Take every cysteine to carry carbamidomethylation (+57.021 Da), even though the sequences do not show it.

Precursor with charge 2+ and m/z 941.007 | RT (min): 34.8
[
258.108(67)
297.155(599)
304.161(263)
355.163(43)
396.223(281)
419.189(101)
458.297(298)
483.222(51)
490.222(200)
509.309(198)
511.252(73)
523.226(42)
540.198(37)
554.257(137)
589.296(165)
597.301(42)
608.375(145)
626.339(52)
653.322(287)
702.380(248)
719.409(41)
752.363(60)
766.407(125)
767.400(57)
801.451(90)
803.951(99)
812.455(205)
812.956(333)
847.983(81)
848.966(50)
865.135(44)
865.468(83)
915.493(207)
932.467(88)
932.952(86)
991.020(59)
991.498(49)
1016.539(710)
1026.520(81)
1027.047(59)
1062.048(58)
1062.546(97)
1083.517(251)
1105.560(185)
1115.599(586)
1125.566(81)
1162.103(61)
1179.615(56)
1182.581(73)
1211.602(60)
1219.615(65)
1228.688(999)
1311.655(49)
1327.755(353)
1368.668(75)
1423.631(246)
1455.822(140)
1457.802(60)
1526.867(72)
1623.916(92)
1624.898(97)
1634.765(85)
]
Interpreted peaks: [(1228.688, "y(11)"), (1016.539, "y(9)"), (297.155, "internal-PAQ"), (1115.599, "y(10)"), (1327.755, "y(12)"), (812.956, "y(15)++ isotope"), (653.322, "b(7)"), (396.223, "internal-PAQV"), (304.161, "y(2)"), (702.380, "y(6)"), (915.493, "y(8)"), (812.455, "y(15)++"), (490.222, "y(4)"), (509.309, "internal-PAQVL"), (589.296, "y(5)"), (608.375, "internal-PAQVLV"), (1455.822, "y(13)"), (554.257, "b(6)"), (766.407, "b(8)"), (419.189, "y(3)"), (803.951, "y(15)-NH3++"), (1062.546, "b(11)-H2O"), (1623.916, "y(15)"), (801.451, "y(7)"), (865.468, "b(9)"), (847.983, "y(16)++"), (1526.867, "y(14)"), (258.108, "b(3)"), (355.163, "b(4)"), (719.409, "y(13)-H2O++")]
Plausible peptides:
1) DAAPAQVLVTNVLVADER | 0.99
PTMs: none
Elemental formula: C81H137N23O28
Theoretical neutral mass: 1880.0003 Da
Backbone bonds with an ion: 15 of 17
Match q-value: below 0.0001
Source protein: TPR domain protein (MXAN_1948, Q1DAY7)
Residues: 760-777
Observed mass: 1879.999 Da
Order not fixed by the main ion series: D1-A2, E17-R18

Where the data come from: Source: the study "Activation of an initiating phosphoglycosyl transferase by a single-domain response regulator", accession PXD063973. Organism(s): Myxococcus xanthus DK 1622. Sample conditions: strain: DK1622 background; material: cells. The sample was digested using trypsin. Setup: Orbitrap Exploris 480, HCD.